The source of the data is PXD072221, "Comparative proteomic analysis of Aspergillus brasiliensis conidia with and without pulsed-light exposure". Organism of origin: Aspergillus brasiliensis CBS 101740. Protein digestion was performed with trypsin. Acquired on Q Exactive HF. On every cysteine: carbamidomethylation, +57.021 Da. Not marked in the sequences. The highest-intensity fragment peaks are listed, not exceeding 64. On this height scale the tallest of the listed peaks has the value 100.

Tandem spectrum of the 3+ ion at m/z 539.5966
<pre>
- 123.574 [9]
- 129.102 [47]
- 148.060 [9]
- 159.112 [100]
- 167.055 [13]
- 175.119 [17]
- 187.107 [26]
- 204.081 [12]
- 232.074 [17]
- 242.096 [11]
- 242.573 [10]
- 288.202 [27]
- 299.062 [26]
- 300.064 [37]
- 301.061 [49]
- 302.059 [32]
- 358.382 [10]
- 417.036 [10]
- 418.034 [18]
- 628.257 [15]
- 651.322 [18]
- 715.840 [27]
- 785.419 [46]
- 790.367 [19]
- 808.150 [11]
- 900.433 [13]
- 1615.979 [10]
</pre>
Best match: SVESGEKDPIRSPSE, 90%
Modified residues: none
Chemical formula: C66H109N19O28
Theoretical neutral mass: 1615.7689 Da
Mass error: -0.6 ppm
Matched intensity: 37%
Cleavages seen: 5 of 14
From protein: Cupin type-1 domain-containing protein (ASPBRDRAFT_132814, A0A1L9U9W3)
Residues: 443-457
Organism: Aspergillus brasiliensis
Observed mass: 1615.768 Da
Residues the ladder does not order: S1-V2, S4-K7, P9-S14
Ion assignments: a2 at 159.112; y7 at 785.419; y13^2+ at 715.840; b2 at 187.107; y12^2+ at 651.322; y8 at 900.433; y1 at 148.060